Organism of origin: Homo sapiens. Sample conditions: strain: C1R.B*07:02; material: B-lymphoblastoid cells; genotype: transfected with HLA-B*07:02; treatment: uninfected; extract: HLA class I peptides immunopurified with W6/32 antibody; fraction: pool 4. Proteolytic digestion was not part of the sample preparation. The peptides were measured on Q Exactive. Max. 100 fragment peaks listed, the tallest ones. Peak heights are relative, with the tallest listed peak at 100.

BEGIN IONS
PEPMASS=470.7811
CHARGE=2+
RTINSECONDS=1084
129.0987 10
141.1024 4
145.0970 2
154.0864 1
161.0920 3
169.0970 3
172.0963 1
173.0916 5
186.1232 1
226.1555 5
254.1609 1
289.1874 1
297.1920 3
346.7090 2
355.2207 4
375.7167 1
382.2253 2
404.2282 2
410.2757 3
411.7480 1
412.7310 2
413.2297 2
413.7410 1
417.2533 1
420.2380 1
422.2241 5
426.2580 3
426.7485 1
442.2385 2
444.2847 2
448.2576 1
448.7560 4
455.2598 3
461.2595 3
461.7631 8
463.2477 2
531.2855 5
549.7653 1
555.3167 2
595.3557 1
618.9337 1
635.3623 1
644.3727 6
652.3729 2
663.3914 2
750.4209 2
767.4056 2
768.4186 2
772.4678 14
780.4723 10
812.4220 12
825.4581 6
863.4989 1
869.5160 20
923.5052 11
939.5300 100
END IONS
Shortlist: {"APKIANGKAA": "99%"}
Calculated mass: 939.5502 Da | Explained intensity: 28% | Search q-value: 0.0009
Marked peaks:
a(2) 141.1024
y(2) 161.0920
b(2) 169.0970
y(3) 289.1874
b(3) 297.1920
b(8)-NH3²⁺ 382.2253
b(4) 410.2757
b(9)-H2O²⁺ 417.2533
b(9)²⁺ 426.2580
y(9)-NH3²⁺ 426.7485
y(6) 531.2855
b(6) 595.3557
y(7) 644.3727
b(7) 652.3729
y(8) 772.4678
b(8) 780.4723
y(9) 869.5160